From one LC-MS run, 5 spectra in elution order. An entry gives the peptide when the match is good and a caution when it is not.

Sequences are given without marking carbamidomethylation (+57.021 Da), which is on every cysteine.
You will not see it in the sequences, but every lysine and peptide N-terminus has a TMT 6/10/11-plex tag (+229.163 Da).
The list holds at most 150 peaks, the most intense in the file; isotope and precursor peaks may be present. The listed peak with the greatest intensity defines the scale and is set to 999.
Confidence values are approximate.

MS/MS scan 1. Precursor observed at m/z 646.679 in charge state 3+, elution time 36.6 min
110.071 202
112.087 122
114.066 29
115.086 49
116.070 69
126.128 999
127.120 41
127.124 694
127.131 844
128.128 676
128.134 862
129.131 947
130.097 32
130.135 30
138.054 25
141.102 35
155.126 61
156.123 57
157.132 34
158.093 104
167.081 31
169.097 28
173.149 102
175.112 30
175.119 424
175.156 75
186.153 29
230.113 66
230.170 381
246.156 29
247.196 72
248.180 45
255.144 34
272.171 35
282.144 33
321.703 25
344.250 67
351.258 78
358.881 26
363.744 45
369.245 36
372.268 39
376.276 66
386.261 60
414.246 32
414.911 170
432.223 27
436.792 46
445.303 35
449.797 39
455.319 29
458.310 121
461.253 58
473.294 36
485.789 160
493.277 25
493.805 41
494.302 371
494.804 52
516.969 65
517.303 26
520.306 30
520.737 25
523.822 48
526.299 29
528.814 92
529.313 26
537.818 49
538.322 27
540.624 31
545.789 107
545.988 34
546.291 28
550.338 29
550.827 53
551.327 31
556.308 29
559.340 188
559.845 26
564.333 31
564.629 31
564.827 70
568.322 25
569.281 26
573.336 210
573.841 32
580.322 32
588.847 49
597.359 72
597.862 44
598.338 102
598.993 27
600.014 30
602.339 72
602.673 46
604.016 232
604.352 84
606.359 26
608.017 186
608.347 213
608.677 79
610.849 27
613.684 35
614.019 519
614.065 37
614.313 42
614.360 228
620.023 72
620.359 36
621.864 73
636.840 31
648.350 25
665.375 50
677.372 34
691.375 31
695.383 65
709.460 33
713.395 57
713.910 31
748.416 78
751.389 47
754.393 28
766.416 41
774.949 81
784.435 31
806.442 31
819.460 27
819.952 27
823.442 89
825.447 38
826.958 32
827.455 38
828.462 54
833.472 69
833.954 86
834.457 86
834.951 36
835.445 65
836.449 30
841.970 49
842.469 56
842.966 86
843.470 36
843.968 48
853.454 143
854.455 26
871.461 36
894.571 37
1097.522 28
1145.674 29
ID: KREDSAPPSS(+79.97)VAR (95%)
Fragment annotation:
175.119  y(1) +R
246.156  y(2) +A
372.268  b(2)(2+) +KR
436.792  b(3)(2+) +E
494.302  b(4)(2+) +D
537.818  b(5)(2+) +S
1145.674  b(6) +A
573.336  b(6)(2+)
621.864  b(7)(2+) +P
713.910  b(9)(2+) +PS
158.093  y(1)-NH3
414.246  y(4)-H3PO4
695.383  y(7)-H3PO4
766.416  y(8)-H3PO4
853.454  y(9)-H3PO4
1097.522  y(11)-H3PO4
485.789  b(4)-NH3(2+)
528.814  b(5)-H2O(2+)
564.333  b(6)-H2O(2+)
564.827  b(6)-NH3(2+)
748.416  b(10)-H3PO4(2+)
833.472  b(12)-H3PO4(2+)
614.019  precursor-H3PO4(3+)
282.144  internal PPS
112.087  immonium R-NH3
230.170  cleaved tag
126.128  tag reporter
127.120  tag reporter
127.124  tag reporter
127.131  tag reporter
128.128  tag reporter
128.134  tag reporter
129.131  tag reporter
130.135  tag reporter
494.804  b(4)(2+)+i
529.313  b(5)-H2O(2+)+i
538.322  b(5)(2+)+i
573.841  b(6)(2+)+i
614.360  precursor-H3PO4(3+)+i
854.455  y(9)-H3PO4+i

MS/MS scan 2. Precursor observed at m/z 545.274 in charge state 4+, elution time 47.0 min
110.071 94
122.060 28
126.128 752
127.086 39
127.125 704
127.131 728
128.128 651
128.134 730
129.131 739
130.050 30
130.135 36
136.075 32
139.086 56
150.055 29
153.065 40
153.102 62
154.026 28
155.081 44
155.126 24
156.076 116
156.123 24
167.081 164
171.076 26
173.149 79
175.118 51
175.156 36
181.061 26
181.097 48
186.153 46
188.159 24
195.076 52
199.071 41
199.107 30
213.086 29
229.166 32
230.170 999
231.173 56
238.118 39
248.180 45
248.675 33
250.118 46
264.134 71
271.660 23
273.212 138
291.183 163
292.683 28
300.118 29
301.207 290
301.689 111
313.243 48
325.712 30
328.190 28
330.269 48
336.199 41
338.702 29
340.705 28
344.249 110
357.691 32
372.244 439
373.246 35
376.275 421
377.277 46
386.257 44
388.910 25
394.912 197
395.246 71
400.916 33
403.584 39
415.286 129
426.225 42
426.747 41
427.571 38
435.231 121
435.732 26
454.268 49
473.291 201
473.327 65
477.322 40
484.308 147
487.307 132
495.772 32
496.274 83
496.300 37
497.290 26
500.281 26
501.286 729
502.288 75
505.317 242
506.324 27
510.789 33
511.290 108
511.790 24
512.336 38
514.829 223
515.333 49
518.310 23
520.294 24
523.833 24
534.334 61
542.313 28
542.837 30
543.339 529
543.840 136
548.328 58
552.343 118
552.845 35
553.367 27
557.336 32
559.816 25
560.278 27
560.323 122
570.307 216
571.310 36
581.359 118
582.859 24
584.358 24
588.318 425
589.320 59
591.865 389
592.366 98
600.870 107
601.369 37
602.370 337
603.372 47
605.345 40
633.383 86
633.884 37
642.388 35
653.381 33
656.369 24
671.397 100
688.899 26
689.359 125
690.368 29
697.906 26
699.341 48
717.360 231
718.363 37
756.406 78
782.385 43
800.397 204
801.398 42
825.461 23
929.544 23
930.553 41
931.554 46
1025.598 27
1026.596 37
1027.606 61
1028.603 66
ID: AAESET(+79.97)PGKS(+79.97)PEK (98%)
Fragment annotation:
376.275  y(1) +K
505.317  y(2) +E
602.370  y(3) +P
301.689  y(3)(2+)
427.571  y(7)(3+)
301.207  b(1) +A
372.244  b(2) +A
501.286  b(3) +E
588.318  b(4) +S
717.360  b(5) +E
487.307  y(2)-H2O
584.358  y(3)-H2O
292.683  y(3)-H2O(2+)
671.397  y(4)-H3PO4
336.199  y(4)-H3PO4(2+)
514.829  y(5)-H3PO4(2+)
543.339  y(6)-H3PO4(2+)
591.865  y(7)-H3PO4(2+)
570.307  b(4)-H2O
800.397  b(6)-H3PO4
656.369  b(9)-H3PO4(2+)
273.212  a(1)
344.249  a(2)
473.291  a(3)
560.323  a(4)
127.086  internal PG-CO
155.081  internal PG
415.286  internal GK
512.336  internal PGK
230.170  cleaved tag
126.128  tag reporter
127.125  tag reporter
127.131  tag reporter
128.128  tag reporter
128.134  tag reporter
129.131  tag reporter
130.135  tag reporter
231.173  cleaved tag+i
373.246  b(2)+i
377.277  y(1)+i
502.288  b(3)+i
506.324  y(2)+i
515.333  y(5)-H3PO4(2+)+i
543.840  y(6)-H3PO4(2+)+i
571.310  b(4)-H2O+i
589.320  b(4)+i
592.366  y(7)-H3PO4(2+)+i
603.372  y(3)+i
718.363  b(5)+i
801.398  b(6)-H3PO4+i

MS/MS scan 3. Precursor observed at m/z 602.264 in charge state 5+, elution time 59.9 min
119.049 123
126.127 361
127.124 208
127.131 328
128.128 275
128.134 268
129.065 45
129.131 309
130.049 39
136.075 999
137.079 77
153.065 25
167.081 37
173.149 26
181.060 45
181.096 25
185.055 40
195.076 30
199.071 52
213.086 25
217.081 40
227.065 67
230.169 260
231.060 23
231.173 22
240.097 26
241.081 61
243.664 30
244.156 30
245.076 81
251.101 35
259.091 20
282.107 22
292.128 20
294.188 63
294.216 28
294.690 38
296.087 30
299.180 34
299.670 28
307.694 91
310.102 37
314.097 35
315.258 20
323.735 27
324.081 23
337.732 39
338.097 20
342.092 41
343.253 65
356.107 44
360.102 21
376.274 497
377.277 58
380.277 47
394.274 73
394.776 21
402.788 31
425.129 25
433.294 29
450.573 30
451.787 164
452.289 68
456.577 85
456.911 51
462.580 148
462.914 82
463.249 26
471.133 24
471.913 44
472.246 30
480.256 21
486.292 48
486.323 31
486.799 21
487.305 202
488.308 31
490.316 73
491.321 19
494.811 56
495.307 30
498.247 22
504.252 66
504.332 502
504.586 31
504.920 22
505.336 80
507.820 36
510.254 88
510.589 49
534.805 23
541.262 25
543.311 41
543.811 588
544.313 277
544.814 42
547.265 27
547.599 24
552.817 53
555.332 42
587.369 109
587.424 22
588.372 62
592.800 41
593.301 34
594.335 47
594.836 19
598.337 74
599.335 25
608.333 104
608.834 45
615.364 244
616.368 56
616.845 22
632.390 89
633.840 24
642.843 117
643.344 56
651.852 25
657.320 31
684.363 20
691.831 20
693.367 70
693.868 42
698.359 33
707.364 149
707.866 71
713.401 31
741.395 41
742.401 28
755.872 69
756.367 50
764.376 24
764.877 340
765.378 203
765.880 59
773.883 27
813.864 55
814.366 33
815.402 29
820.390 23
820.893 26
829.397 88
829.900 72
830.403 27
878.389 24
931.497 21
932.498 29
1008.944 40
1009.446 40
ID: KSLDS(+79.97)DES(+79.97)EDEEDDYQQK (55%) or KSLDS(+79.97)DESEDEEDDY(+79.97)QQK (45%)
These differ only in where the modification sits.
Fragment annotation, assuming the first:
376.274  y(1) +K
504.332  y(2) +Q
632.390  y(3) +Q
587.424  b(1) +K
294.216  b(1)(2+)
337.732  b(2)(2+) +S
394.274  b(3)(2+) +L
451.787  b(4)(2+) +D
592.800  b(6)(2+) +S(+79.97)D
657.320  b(7)(2+) +E
486.323  y(2)-H2O
487.305  y(2)-NH3
244.156  y(2)-NH3(2+)
615.364  y(3)-NH3
504.252  y(6)-H2O(2+)
543.811  b(6)-H3PO4(2+)
608.333  b(7)-H3PO4(2+)
691.831  b(8)-H3PO4(2+)
813.864  b(10)-H3PO4(2+)
878.389  b(11)-H3PO4(2+)
217.081  internal DE-CO
227.065  internal DE-H2O
231.060  internal DD
241.081  internal EE-H2O
245.076  internal DE
259.091  internal EE
292.128  internal YQ
342.092  internal EDD-H2O
360.102  internal EDD
136.075  immonium Y
230.169  cleaved tag
126.127  tag reporter
127.124  tag reporter
127.131  tag reporter
128.128  tag reporter
128.134  tag reporter
129.131  tag reporter
137.079  immonium Y+i
231.173  cleaved tag+i
377.277  y(1)+i
394.776  b(3)(2+)+i
452.289  b(4)(2+)+i
488.308  y(2)-NH3+i
505.336  y(2)+i
544.313  b(6)-H3PO4(2+)+i
544.814  b(6)-H3PO4(2+)+2i
593.301  b(6)(2+)+i
608.834  b(7)-H3PO4(2+)+i
616.368  y(3)-NH3+i
814.366  b(10)-H3PO4(2+)+i

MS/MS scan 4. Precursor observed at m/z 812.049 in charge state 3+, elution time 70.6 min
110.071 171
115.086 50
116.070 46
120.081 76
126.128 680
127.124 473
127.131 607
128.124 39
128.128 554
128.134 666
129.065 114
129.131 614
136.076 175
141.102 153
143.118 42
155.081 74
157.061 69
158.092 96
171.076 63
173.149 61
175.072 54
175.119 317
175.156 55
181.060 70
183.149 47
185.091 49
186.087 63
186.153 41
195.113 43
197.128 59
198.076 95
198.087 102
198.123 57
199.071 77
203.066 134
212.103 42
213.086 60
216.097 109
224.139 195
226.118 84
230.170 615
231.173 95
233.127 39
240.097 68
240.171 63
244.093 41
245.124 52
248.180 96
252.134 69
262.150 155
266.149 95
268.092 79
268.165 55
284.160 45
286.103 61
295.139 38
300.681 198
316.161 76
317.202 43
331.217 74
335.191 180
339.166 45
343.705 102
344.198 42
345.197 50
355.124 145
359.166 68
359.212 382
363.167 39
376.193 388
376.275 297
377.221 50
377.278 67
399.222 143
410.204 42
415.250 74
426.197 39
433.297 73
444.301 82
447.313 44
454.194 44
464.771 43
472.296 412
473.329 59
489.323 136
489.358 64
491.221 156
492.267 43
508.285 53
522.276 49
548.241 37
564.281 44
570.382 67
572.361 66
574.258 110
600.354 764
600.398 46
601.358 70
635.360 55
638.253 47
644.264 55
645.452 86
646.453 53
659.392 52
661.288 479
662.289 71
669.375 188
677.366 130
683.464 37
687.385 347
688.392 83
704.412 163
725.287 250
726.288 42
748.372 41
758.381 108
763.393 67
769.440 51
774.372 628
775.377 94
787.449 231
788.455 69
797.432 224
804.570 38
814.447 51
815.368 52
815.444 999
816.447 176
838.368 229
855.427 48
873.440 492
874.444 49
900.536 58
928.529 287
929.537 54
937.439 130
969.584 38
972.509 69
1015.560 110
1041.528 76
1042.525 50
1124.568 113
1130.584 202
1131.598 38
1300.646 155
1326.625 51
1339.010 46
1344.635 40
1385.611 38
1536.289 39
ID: ELQSQISDTS(+79.97)VVLSM(+15.99)DNSR (55%) or ELQSQISDT(+79.97)SVVLSM(+15.99)DNSR (45%)
These differ only in where the modification sits.
Fragment annotation, assuming the first:
175.119  y(1) +R
262.150  y(2) +S
376.193  y(3) +N
491.221  y(4) +D
638.253  y(5) +M(+15.99)
725.287  y(6) +S
838.368  y(7) +L
937.439  y(8) +V
359.212  b(1) +E
472.296  b(2) +L
600.354  b(3) +Q
687.385  b(4) +S
815.444  b(5) +Q
928.529  b(6) +I
1015.560  b(7) +S
1130.584  b(8) +D
158.092  y(1)-NH3
245.124  y(2)-NH3
359.166  y(3)-NH3
574.258  y(5)-CH4SO
661.288  y(6)-CH4SO
774.372  y(7)-CH4SO
873.440  y(8)-CH4SO
972.509  y(9)-CH4SO
644.264  y(11)-NH3(2+)
669.375  b(4)-H2O
797.432  b(5)-H2O
1300.646  b(10)-H3PO4
331.217  a(1)
444.301  a(2)
572.361  a(3)
659.392  a(4)
787.449  a(5)
900.536  a(6)
175.072  internal SD-CO
198.087  internal QS-H2O
203.066  internal SD
216.097  internal QS
230.170  cleaved tag
126.128  tag reporter
127.124  tag reporter
127.131  tag reporter
128.124  tag reporter
128.128  tag reporter
128.134  tag reporter
129.131  tag reporter
231.173  cleaved tag+i
601.358  b(3)+i
662.289  y(6)-CH4SO+i
688.392  b(4)+i
726.288  y(6)+i
775.377  y(7)-CH4SO+i
788.455  a(5)+i
816.447  b(5)+i
874.444  y(8)-CH4SO+i
929.537  b(6)+i
1131.598  b(8)+i

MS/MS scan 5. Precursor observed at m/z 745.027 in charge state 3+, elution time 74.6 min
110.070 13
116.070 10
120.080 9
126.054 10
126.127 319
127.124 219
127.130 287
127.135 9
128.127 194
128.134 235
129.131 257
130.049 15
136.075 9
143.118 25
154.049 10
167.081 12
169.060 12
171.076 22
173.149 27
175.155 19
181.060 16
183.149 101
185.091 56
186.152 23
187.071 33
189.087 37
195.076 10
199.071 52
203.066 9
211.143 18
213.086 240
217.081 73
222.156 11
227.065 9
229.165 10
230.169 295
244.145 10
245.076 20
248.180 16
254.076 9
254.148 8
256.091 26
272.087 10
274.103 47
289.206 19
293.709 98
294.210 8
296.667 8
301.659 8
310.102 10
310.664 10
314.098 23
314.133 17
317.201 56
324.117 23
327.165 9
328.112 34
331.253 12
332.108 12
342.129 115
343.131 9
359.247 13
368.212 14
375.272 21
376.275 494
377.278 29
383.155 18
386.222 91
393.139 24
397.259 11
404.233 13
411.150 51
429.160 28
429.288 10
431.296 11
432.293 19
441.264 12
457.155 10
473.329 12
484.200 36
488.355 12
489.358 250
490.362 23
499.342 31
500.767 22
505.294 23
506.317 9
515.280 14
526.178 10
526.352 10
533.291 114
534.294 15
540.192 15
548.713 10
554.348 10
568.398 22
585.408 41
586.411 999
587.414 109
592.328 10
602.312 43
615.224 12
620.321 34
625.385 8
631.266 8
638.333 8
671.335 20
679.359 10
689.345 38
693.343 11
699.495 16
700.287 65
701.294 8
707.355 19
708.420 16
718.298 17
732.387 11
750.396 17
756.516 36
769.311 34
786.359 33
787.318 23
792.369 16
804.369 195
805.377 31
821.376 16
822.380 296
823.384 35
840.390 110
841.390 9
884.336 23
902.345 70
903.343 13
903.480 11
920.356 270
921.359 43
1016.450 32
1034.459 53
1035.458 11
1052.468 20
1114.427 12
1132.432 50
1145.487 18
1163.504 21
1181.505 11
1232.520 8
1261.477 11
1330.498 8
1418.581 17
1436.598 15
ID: SS(+79.97)FSSDPDESEGIPLK (95%)
Fragment annotation:
376.275  y(1) +K
489.358  y(2) +L
586.411  y(3) +P
293.709  y(3)(2+)
699.495  y(4) +I
756.516  y(5) +G
317.201  b(1) +S
484.200  b(2) +S(+79.97)
631.266  b(3) +F
718.298  b(4) +S
920.356  b(6) +SD
1132.432  b(8) +PD
1261.477  b(9) +E
359.247  y(1)-NH3
568.398  y(3)-H2O
386.222  b(2)-H3PO4
533.291  b(3)-H3PO4
620.321  b(4)-H3PO4
700.287  b(4)-H2O
707.355  b(5)-H3PO4
787.318  b(5)-H2O
822.380  b(6)-H3PO4
902.345  b(6)-H2O
1034.459  b(8)-H3PO4
1114.427  b(8)-H2O
1163.504  b(9)-H3PO4
1330.498  b(10)-H2O
1436.598  b(12)-H3PO4
289.206  a(1)
169.060  internal EG-H2O
183.149  internal IP-CO
185.091  internal DP-CO
187.071  internal EG
189.087  internal ES-CO
199.071  internal ES-H2O
203.066  internal SD
211.143  internal IP
213.086  internal DP
217.081  internal ES
227.065  internal DE-H2O
245.076  internal DE
256.091  internal SEG-H2O
274.103  internal SEG
314.098  internal DES-H2O
324.117  internal PDE-H2O
328.112  internal DPD
332.108  internal DES
342.129  internal PDE
429.160  internal PDES
457.155  internal DPDE
615.224  internal PDESEG
120.080  immonium F
230.169  cleaved tag
126.127  tag reporter
127.124  tag reporter
127.130  tag reporter
127.135  tag reporter
128.127  tag reporter
128.134  tag reporter
129.131  tag reporter
294.210  y(3)(2+)+i
343.131  internal PDE+i
377.278  y(1)+i
490.362  y(2)+i
534.294  b(3)-H3PO4+i
587.414  y(3)+i
701.294  b(4)-H2O+i
823.384  b(6)-H3PO4+i
903.343  b(6)-H2O+i
921.359  b(6)+i
1035.458  b(8)-H3PO4+i

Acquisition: In terms of species, the sample is from Homo sapiens. Phosphoproteomics of three human biliary tract cancer cell lines treated briefly with the LAT1 inhibitor JPH203 versus untreated controls. Cells were treated for 15 or 30 minutes to find immediate phosphorylation signaling changes. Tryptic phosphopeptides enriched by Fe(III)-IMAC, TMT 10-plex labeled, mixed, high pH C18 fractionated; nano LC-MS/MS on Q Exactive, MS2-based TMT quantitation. Conditions of this sample: material: biliary tract cancer cells; strain: KKU-100; time: 15 min; extract: Fe(III)-IMAC phosphopeptide enrichment. Protease used: trypsin. Recorded on Q Exactive.